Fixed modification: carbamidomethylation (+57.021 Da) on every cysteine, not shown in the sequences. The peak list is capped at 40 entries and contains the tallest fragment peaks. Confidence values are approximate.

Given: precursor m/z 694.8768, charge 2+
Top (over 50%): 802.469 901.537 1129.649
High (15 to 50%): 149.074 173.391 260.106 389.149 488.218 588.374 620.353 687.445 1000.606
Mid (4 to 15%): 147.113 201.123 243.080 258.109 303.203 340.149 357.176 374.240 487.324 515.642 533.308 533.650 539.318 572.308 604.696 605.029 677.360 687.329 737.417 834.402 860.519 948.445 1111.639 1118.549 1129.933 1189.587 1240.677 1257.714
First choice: MQEVVDVTIAGVK - 99%
Modifications: none; Mass error: +0.7 ppm; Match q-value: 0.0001; Protein: Putative formate dehydrogenase (FEAC_13830, A0A0D8FUU6); Residues: 1-13; Precursor neutral mass: 1387.739 Da; Order not fixed by the main ion series: G11-V12
Identified fragments: 1129.649 (y11+); 901.537 (y9+); 802.469 (y8+); 389.149 (b3+); 260.106 (b2+); 1000.606 (y10+); 620.353 (y12-H2O++); 588.374 (y6+); 687.445 (y7+); 488.218 (b4+); 243.080 (b2-NH3+); 374.240 (y4+); 1240.677 (y12-NH3+); 1111.639 (y11-H2O+); 487.324 (y5+); 201.123 (internal VT); 357.176 (internal QEV); 303.203 (y3+); 258.109 (internal QE); 1257.714 (y12+); 147.113 (y1+)

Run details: The sample was obtained from Ferrimicrobium acidiphilum DSM 19497. Experimental condition: run type: fraction series; strain: DSM 19497; material: cells; fraction: basic reverse phase fraction 09. Digested with trypsin. Fragment spectra were generated by HCD and measured on Orbitrap Fusion.